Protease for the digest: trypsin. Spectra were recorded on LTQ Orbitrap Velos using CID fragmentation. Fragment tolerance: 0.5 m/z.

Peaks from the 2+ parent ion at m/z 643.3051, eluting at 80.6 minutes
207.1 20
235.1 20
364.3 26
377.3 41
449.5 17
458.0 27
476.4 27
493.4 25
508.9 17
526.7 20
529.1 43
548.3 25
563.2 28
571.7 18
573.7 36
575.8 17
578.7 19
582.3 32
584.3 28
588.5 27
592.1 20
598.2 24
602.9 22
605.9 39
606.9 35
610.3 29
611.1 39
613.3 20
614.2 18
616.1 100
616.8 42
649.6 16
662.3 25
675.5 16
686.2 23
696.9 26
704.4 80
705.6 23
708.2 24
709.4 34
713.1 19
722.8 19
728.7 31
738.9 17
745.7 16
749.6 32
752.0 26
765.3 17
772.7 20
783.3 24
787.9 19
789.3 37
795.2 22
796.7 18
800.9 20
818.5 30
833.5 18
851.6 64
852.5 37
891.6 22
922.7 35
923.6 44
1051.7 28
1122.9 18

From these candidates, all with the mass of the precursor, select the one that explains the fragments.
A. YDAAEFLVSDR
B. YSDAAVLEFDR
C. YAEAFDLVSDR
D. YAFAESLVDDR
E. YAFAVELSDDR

Candidate C: YAEAFDLVSDR. Count of matched b and y ions: 4 for A, 2 for B, 12 for C, 7 for D and 5 for E.

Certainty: 99%
Annotated peaks: a2 at 207.1, b2 at 235.1, b3 at 364.3, y3 at 377.3, y4 at 476.4, y9^2 at 526.7, b5 at 582.3, y6 at 704.4, y7 at 851.6, y7 iso1 at 852.5, b8-18 at 891.6, y8 at 922.7, y9 at 1051.7, y10 at 1122.9